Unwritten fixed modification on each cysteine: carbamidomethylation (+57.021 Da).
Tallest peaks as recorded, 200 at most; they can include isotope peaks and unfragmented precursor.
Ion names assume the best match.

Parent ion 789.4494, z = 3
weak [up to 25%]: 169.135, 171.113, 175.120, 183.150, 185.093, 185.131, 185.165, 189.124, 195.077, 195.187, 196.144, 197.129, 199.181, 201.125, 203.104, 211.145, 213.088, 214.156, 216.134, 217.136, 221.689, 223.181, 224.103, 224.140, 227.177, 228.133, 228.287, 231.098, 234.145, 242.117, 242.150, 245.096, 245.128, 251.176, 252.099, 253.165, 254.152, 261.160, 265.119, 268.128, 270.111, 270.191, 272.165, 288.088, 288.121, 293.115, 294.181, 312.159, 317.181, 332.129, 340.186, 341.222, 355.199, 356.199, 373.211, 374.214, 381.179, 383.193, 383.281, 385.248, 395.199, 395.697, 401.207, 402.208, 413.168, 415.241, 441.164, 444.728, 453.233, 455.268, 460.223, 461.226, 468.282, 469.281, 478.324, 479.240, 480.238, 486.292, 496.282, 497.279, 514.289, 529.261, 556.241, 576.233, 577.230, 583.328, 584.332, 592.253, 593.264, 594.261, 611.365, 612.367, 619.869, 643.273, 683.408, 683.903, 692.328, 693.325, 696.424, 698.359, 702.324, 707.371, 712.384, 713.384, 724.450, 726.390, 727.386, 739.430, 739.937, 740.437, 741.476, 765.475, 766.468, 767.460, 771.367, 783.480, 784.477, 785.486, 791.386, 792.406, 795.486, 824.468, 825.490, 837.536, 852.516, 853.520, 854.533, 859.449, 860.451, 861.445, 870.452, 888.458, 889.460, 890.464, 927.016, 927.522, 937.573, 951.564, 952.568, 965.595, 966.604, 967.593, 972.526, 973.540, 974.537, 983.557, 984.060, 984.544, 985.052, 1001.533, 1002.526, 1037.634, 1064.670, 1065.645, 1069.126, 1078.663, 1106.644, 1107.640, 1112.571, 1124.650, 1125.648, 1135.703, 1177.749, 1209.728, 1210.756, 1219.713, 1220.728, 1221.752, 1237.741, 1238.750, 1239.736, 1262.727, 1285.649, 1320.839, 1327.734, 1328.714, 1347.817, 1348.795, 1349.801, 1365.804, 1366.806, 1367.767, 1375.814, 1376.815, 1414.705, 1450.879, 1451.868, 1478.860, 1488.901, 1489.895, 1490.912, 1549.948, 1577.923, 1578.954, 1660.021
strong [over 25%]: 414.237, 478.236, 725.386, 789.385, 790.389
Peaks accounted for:
234.145 y2
381.179 y3
478.236 y4
593.264 y5
692.328 y6
395.199 y7^2
888.458 y8
444.728 y8^2
1001.533 y9
927.016 y16^2
983.557 y17^2
231.098 b2
288.121 b3
401.207 b4
514.289 b5
783.480 b7
1124.650 b10
1237.741 b11
1365.804 b12
683.408 b12^2
1478.860 b13
1577.923 b14
216.134 y2-18
317.181 y3-64
414.237 y4-64
460.223 y4-18
529.261 y5-64
576.233 y5-17
725.386 y7-64
771.367 y7-18
870.452 y8-18
1112.571 y10-17
951.564 y17-64^2
213.088 b2-18
270.111 b3-18
383.193 b4-18
496.282 b5-18
765.475 b7-18
1106.644 b10-18
1219.713 b11-18
1220.728 b11-17
203.104 a2
373.211 a4
486.292 a5
1450.879 a13
1549.948 a14
169.135 int VP-28
171.113 int GL
197.129 int VP
199.181 int LI-28
214.156 int IQ-28
217.136 int PF-28
227.177 int LI
242.150 int IQ
245.096 int PM[Oxidation]
245.128 int PF
261.160 int FI
270.191 int IR
312.159 int PVD
332.129 int PM[Oxidation]S
341.222 int QIV
383.281 int IIR
385.248 int TGLI
455.268 int PPFI
556.241 int PVDPM[Oxidation]
583.328 int PPFIQ
643.273 int PVDPM[Oxidation]S
374.214 a4 13C
395.697 y7^2 13C
402.208 b4 13C
415.241 y4-64 13C
461.226 y4-18 13C
479.240 y4 13C
584.332 int PPFIQ 13C
693.325 y6 13C
726.390 y7-64 13C
784.477 b7 13C
785.486 b7 13C2
889.460 y8 13C
890.464 y8 13C2
927.522 y16^2 13C
984.060 y17^2 13C
1107.640 b10-18 13C
1125.648 b10 13C
1238.750 b11 13C
1366.806 b12 13C
Match: ETGLIIRPPFIQIVPVDPM[Oxidation]SK
Certainty: 99%
Elemental formula: C109H180N26O30S; Calculated mass: 2365.3079 Da; Cleavages seen: 15 of 20; Precursor neutral mass: 2365.326 Da; Order taken from the database: E1-T2, I6-R7, P8-F10, S20-K21

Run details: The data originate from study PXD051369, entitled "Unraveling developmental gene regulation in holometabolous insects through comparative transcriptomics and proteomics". The specimen is from Bombyx mori. Sample details: material: whole animal; time: egg, freshly laid (white); stage: egg. The peptides come from proteins digested with trypsin. MS/MS on Orbitrap Exploris 480, fragmentation by HCD.